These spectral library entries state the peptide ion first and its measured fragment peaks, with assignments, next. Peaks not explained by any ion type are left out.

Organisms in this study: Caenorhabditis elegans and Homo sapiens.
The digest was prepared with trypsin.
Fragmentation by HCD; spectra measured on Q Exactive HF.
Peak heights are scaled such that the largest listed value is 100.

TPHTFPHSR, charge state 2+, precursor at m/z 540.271
110.0711|100% imm(H)
112.0867|11% imm(R-NH3)
120.0803|8% imm(F)
158.0921|15% y1-NH3
171.1125|12% a2
175.1186|68% y1
199.1071|7% b2
235.1194|15% int(PH)
239.1137|24% int(HT)
318.1542|9% b3-H2O
496.2624|27% y4
643.3309|22% y5
744.3759|32% y6
881.4358|8% y7
Confidence: confident, 99%

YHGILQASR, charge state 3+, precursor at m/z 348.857
84.0442|32% imm(Q-NH3)
86.0962|100% imm(L/I)
101.0707|17% imm(Q)
110.0712|6% imm(H)
112.0863|3% imm(R-NH3)
136.0753|22% imm(Y)
158.0923|8% y1-NH3
175.1184|19% y1
245.1246|6% y2-NH3
262.1497|9% y2
301.1286|20% b2
333.1872|26% y3
358.1501|28% b3
443.2375|8% y4-H2O
444.2190|19% y4-NH3
461.2430|7% y4
471.2362|10% b4
584.3221|3% b5
Confidence: confident, 99%